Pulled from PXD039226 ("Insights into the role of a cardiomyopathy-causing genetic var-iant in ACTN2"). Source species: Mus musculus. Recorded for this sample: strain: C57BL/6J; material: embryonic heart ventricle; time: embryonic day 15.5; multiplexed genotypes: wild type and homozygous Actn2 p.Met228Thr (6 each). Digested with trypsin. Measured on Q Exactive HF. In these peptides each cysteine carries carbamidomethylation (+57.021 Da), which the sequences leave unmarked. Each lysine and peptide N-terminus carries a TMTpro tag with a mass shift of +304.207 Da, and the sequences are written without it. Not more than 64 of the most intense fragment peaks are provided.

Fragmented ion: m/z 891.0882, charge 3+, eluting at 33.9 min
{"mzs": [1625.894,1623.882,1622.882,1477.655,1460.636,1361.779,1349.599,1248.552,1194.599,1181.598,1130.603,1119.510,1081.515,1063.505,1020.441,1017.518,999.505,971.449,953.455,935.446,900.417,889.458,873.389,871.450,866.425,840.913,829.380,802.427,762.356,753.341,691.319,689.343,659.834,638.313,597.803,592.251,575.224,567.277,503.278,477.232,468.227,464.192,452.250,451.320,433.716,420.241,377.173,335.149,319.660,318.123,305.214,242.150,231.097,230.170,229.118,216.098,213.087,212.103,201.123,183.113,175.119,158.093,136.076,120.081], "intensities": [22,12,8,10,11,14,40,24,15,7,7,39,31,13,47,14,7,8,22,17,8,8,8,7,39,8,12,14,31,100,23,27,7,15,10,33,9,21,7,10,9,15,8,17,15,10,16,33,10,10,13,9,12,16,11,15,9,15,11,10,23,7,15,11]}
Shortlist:
#1 M[Oxidation]DADLSQLQTEVEEAVQECR: confident
PTMs: oxidation on M1; Theoretical neutral mass: 2670.2438 Da; Precursor error: -0.4 ppm; Backbone bonds with an ion: 18 of 19; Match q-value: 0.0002; Source protein: Myosin-7 (Myh7, Q91Z83); Position in protein: 1730-1749; Order not fixed by the main ion series: none
Fragment assignments: 753.341 b4+, 1020.441 y8+, 1349.599 y11+, 1119.510 y9+, 866.425 b5+, 335.149 y2+, 592.251 y4+, 762.356 y6+, 1081.515 b7+, 689.343 b4-CH4SO+, 1248.552 y10+, 691.319 y5+, 175.119 y1+, 953.455 b6+, 567.277 b2+, 935.446 b6-H2O+, 638.313 b3+, 216.098 int(SQ), 464.192 y3+, 1194.599 b8+, 802.427 b5-CH4SO+, 1017.518 b7-CH4SO+, 1063.505 b7-H2O+, 305.214 tag ion, 231.097 int(TE), 1460.636 y12-NH3+, 229.118 int(DL), 201.123 int(LS), 183.113 int(LS-H2O), 318.123 y2-NH3+, 1477.655 y12+, 575.224 y4-NH3+, 242.150 int(QL), 213.087 int(TE-H2O), 452.250 b1+, 889.458 b6-CH4SO+, 873.389 y7-H2O+, 1130.603 b8-CH4SO+, 503.278 b2-CH4SO+, 158.093 y1-NH3+